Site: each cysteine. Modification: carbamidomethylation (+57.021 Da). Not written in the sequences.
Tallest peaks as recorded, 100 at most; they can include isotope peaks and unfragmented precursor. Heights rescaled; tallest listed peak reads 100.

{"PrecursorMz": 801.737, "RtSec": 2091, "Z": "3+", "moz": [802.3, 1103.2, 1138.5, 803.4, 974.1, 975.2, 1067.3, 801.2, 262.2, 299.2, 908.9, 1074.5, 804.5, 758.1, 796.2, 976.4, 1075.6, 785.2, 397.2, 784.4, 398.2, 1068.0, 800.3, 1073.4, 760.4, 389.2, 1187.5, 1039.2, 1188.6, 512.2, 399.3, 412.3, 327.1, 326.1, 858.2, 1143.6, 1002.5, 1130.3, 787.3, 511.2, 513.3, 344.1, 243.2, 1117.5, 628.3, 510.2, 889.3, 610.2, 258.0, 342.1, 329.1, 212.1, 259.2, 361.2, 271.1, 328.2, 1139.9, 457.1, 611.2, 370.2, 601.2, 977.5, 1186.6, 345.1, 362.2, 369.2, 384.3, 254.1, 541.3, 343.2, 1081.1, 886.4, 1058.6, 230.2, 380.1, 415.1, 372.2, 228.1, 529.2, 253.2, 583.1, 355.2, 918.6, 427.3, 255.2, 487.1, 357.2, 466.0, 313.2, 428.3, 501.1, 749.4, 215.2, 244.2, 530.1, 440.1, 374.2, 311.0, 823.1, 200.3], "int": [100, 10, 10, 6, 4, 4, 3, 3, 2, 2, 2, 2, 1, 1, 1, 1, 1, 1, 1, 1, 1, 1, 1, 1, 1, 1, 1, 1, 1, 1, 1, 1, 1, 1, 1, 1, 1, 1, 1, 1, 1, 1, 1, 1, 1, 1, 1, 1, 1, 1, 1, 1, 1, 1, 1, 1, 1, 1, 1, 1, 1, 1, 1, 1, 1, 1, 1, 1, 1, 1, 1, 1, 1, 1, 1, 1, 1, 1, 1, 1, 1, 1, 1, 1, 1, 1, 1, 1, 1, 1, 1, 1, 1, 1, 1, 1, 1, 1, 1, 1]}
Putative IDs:
1) KAAGEMTAEQLRDIENQEITR (prob. 99%)
Calculated mass: 2402.1860 Da
Share of listed intensity explained: 12%
Bonds covered: 8 of 20
Source protein: Uncharacterized protein YxjH (yxjH, P42319)
Taxon: Bacillus subtilis
Precursor neutral mass: 2402.189 Da
Residues whose order the peaks leave open: G4-E5, A8-R12, I14-E18, I19-R21
Interpreted peaks: {"243.2": "a3", "253.2": "b3-H2O", "271.1": "b3", "389.2": "y3", "858.2": "y14^2", "908.9": "y15^2", "974.1": "y16^2", "1002.5": "y8", "1067.3": "y18^2", "1117.5": "y9", "1138.5": "y20^2"}

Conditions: The biological material was derived from Bacillus subtilis subsp. subtilis NCIB 3610 = ATCC 6051 = DSM 10. Experimental condition: strain: NCIB 3610; material: pellicle biofilm cells; time: 32 h. The digestion used trypsin. Ions fragmented via HCD. Fragments were measured at unit resolution, so match them within 0.5 m/z.